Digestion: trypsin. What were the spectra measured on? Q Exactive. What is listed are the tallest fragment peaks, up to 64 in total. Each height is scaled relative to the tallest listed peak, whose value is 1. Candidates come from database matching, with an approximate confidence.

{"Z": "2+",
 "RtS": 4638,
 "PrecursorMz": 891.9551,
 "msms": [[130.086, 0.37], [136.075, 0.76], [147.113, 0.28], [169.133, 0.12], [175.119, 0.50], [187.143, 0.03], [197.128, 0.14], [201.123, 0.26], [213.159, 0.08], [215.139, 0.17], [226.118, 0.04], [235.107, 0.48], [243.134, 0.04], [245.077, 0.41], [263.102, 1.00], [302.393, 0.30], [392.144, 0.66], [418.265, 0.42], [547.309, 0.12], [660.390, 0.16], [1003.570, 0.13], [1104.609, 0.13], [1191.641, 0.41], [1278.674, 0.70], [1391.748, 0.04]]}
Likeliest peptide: FDELSSTTELLETGIK [0.99]
PTMs: none
Elemental formula: C78H127N17O30
Monoisotopic mass: 1781.8935 Da
Error: +1.2 ppm
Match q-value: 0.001
Precursor neutral mass: 1781.896 Da
Residues whose order the peaks leave open: F1-D2, T8-L10, T13-I15
Assignments: 147.11 = y1, 418.27 = y4, 547.31 = y5, 660.39 = y6, 1003.57 = y9, 1104.61 = y10, 1191.64 = y11, 1278.67 = y12, 1391.75 = y13, 263.10 = b2, 392.14 = b3, 130.09 = y1-17, 235.11 = a2, 201.12 = internal LS, 215.14 = internal EL-28, 243.13 = internal EL, 245.08 = internal DE